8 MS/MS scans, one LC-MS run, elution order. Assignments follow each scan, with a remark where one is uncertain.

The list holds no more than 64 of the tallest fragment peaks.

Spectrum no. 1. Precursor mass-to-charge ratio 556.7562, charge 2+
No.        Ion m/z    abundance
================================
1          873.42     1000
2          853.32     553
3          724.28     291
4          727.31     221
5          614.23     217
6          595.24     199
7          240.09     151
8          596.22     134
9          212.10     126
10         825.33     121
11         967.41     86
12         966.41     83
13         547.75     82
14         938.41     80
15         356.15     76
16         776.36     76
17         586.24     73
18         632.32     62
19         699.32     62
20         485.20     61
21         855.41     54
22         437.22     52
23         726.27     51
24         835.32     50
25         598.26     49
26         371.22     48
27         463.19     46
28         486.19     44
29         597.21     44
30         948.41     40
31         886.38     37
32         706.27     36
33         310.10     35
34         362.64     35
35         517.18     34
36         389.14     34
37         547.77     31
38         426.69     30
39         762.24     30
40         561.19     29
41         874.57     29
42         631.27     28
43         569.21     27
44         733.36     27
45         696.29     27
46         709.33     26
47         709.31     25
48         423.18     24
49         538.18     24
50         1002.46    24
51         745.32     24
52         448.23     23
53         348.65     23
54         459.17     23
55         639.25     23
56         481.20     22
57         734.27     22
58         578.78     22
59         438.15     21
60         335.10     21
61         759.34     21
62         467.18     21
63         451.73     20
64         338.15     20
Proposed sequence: QE[Dehydrated]PGSNEEIK
Confidence: 80%
Next best: none close
Observed mass: 1111.498 Da
Fragment annotation:
- a2, 212.10
- b2, 240.09
- internal PGSN, 356.15
- y3-18, 371.22
- b5-18, 463.19
- b5, 481.20
- prec-18^2, 547.75
- b6, 595.24
- internal PGSNEE, 614.23
- y5, 632.32
- a7, 696.29
- b7-18, 706.27
- b7, 724.28
- y7-17, 759.34
- a8, 825.33
- b8, 853.32
- y8-18, 855.41
- y8, 873.42
- a9, 938.41
- b9, 966.41
- b9+i, 967.41

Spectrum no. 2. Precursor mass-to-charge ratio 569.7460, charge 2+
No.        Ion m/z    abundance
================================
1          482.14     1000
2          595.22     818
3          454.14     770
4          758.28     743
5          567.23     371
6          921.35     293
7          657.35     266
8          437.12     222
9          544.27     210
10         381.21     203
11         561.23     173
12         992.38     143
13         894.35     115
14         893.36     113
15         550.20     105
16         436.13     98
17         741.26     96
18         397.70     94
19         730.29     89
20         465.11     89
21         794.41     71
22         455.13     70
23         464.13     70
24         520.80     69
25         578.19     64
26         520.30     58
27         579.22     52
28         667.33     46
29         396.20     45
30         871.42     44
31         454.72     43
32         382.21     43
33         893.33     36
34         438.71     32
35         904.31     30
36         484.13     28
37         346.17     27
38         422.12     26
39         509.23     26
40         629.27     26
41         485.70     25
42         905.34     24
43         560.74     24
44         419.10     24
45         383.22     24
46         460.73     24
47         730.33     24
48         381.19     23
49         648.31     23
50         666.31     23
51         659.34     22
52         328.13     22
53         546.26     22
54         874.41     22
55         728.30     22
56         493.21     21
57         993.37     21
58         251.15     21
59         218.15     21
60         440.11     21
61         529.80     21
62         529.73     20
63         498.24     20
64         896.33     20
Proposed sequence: C[Carbamidomethyl]SN[Ammonia-loss]HIYYAK
Confidence: 70%
Next best: none close
Observed mass: 1137.477 Da
Fragment annotation:
- y2, 218.15
- internal HI, 251.15
- y3, 381.21
- y6^2, 397.70
- a4, 454.14
- b4-18, 464.13
- b4-17, 465.11
- b4, 482.14
- y4, 544.27
- prec-18^2, 560.74
- prec-17^2, 561.23
- a5, 567.23
- b5-17, 578.19
- b5, 595.22
- y5, 657.35
- a6, 730.29
- b6-17, 741.26
- b6, 758.28
- y6, 794.41
- y7-17, 874.41
- a7, 893.36
- a7+i, 894.35
- b7-17, 904.31
- b7, 921.35
- b8, 992.38

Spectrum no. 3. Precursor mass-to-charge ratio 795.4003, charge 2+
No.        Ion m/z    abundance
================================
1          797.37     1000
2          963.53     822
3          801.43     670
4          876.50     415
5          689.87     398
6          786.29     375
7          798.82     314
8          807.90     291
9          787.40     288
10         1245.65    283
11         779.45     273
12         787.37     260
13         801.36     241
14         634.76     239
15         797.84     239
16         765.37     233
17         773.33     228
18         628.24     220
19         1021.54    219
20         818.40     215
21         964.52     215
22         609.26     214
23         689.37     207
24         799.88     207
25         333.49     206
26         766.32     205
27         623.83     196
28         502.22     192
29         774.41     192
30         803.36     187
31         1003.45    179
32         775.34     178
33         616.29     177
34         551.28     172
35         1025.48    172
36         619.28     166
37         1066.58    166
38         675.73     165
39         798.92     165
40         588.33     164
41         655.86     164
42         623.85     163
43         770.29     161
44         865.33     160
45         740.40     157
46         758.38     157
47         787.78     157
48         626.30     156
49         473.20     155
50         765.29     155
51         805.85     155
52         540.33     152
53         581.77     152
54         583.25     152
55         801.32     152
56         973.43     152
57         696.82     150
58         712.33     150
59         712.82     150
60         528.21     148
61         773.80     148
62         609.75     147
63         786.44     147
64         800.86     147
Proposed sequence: PDMPSVSPGPQRPPK
Confidence: 85%
Next best: none close
Observed mass: 1588.786 Da
Fragment annotation:
- b5, 528.21
- b6-18, 609.26
- b12-18^2, 616.29
- y12^2, 623.85
- y13^2, 689.37
- y7, 779.45
- y8, 876.50
- y9, 963.53

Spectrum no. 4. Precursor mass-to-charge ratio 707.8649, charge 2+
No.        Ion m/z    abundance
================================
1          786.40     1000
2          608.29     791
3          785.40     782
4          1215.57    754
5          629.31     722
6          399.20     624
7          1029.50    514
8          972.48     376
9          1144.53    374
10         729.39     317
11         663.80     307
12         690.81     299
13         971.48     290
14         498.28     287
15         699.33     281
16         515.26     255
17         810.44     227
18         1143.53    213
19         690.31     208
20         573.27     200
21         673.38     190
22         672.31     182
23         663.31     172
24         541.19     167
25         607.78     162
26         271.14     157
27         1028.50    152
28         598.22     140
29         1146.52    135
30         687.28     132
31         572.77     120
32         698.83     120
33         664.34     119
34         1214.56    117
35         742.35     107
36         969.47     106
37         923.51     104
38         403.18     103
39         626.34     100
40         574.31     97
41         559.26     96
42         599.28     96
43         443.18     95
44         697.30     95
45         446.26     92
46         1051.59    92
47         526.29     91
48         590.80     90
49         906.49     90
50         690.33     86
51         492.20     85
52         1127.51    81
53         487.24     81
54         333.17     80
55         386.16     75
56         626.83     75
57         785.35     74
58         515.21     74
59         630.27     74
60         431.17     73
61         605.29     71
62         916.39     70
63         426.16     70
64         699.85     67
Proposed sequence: YAEQLHVQLADK
Confidence: 90%
Next best: none close
Observed mass: 1413.715 Da
Fragment annotation:
- y3, 333.17
- y4, 446.26
- b4, 492.20
- y9^2, 526.29
- y5, 574.31
- y10^2, 590.80
- b5, 605.29
- y11^2, 626.34
- y6, 673.38
- b6, 742.35
- y7, 810.44
- y8-17, 906.49
- y8, 923.51
- b8, 969.47
- y9, 1051.59

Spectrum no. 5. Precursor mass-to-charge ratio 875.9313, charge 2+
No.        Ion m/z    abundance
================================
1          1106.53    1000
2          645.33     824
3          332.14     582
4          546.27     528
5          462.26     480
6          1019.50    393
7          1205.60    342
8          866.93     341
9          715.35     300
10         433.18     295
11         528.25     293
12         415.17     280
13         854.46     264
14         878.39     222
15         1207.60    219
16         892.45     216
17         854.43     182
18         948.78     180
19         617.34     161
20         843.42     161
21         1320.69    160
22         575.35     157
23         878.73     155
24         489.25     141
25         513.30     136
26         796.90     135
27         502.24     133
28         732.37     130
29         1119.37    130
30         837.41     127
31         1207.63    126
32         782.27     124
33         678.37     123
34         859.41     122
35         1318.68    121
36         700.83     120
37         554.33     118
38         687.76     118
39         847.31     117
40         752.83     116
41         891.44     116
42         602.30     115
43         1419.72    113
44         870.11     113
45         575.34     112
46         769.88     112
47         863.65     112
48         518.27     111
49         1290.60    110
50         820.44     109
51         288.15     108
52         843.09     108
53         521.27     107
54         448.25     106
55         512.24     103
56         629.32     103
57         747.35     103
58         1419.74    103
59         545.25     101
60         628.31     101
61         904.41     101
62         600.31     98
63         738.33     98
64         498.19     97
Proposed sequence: C[Carbamidomethyl]K[Carbamyl]TLVSQSNDLSSLR
Confidence: 60%
Next best: [Carbamyl]-C[Carbamidomethyl]KTLVSQSNDLSSLR (confidence 30%)
Same sequence; the site is what is uncertain.
Observed mass: 1749.848 Da
Fragment annotation, taking the likeliest candidate:
- b2, 332.14
- b3-18, 415.17
- b3, 433.18
- y4, 462.26
- b4, 546.27
- y5, 575.35
- a5, 617.34
- b5-17, 628.31
- b5, 645.33
- b6-17, 715.35
- b6, 732.37
- prec-18^2, 866.93
- y8, 891.44
- y9, 1019.50
- y10, 1106.53
- y11, 1205.60
- y12, 1318.68
- y13, 1419.74

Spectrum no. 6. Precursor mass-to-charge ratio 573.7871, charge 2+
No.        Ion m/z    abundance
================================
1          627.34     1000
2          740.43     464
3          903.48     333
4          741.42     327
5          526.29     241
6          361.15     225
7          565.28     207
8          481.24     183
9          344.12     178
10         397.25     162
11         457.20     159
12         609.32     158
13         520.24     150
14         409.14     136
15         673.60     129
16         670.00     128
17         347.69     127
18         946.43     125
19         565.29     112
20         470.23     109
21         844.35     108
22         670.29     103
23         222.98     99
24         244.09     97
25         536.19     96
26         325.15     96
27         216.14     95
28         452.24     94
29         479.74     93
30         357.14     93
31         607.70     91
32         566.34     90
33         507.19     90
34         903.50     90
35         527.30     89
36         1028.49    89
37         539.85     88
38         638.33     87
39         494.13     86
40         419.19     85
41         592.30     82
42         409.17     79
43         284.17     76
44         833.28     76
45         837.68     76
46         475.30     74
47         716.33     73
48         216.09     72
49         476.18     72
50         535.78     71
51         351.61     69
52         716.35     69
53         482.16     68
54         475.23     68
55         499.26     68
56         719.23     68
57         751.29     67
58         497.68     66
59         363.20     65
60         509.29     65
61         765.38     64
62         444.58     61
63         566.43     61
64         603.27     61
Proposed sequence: ENYLTELHK
Confidence: 99%
Next best: none close
Observed mass: 1145.560 Da
Fragment annotation:
- b2, 244.09
- y2, 284.17
- y3, 397.25
- y7^2, 452.24
- internal TELH, 481.24
- b4, 520.24
- y4, 526.29
- prec-17^2, 565.28
- b5-18, 603.27
- y5-18, 609.32
- y5, 627.34
- y6, 740.43
- y7, 903.50

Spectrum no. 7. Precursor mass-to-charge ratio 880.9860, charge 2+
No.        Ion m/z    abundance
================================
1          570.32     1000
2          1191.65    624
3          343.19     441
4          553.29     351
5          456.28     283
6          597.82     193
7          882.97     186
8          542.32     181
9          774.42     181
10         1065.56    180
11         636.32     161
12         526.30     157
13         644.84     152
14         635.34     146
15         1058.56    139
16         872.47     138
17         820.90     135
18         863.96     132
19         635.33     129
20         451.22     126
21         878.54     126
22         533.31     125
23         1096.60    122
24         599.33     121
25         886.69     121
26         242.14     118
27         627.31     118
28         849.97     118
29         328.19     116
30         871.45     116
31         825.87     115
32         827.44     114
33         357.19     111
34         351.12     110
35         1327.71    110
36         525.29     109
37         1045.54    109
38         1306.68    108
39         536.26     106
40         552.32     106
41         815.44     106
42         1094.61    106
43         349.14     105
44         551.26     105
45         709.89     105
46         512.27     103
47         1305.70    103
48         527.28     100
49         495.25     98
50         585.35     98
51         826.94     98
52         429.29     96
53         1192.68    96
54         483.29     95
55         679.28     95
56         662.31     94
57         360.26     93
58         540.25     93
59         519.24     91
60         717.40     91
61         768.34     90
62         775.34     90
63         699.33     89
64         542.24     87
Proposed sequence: LTQLNPESSLFIIASK
Confidence: 80%
Next best: none close
Observed mass: 1759.957 Da
Fragment annotation:
- b3, 343.19
- b4, 456.28
- y9^2, 483.29
- a5, 542.32
- b5-18, 552.32
- b5-17, 553.29
- b5, 570.32
- y12-17^2, 644.84
- y13^2, 709.89
- y15-18^2, 815.44
- prec-17^2, 872.47
- y8, 878.54
- b10-18, 1065.56
- y10, 1094.61
- y11, 1191.65
- y12, 1305.70

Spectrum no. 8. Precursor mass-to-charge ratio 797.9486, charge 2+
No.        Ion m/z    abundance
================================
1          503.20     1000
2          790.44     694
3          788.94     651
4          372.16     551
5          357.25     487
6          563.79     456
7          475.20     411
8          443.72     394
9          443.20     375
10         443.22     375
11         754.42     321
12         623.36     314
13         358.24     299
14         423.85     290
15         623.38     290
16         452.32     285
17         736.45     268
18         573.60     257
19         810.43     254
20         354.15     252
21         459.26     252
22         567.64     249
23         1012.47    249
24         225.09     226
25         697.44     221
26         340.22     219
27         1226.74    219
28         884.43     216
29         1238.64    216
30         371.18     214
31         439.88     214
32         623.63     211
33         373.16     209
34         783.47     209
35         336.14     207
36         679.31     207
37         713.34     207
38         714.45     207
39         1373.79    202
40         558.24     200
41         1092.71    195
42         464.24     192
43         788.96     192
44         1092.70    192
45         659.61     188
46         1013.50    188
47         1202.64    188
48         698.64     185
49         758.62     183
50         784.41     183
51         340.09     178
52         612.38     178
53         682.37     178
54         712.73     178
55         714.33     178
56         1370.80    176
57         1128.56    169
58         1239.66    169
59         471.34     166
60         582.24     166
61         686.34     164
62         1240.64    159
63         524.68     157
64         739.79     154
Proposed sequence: HSFMPIVAELIPLK
Confidence: 80%
Next best: none close
Observed mass: 1593.883 Da
Fragment annotation:
- b2, 225.09
- y3-17, 340.22
- b3-18, 354.15
- y3, 357.25
- b3, 372.16
- y4-18, 452.32
- a4, 475.20
- b4, 503.20
- b5-18, 582.24
- y11^2, 612.38
- b6, 713.34
- prec-18^2, 788.96
- b9, 1012.47
- y10, 1092.70
- b11, 1238.64
- y12, 1370.80

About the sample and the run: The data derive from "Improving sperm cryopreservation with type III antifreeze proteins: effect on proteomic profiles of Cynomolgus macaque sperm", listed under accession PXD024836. Sample conditions: organism: Macaca fascicularis; material: sperm. The digest was prepared with trypsin. Spectra from timsTOF Pro.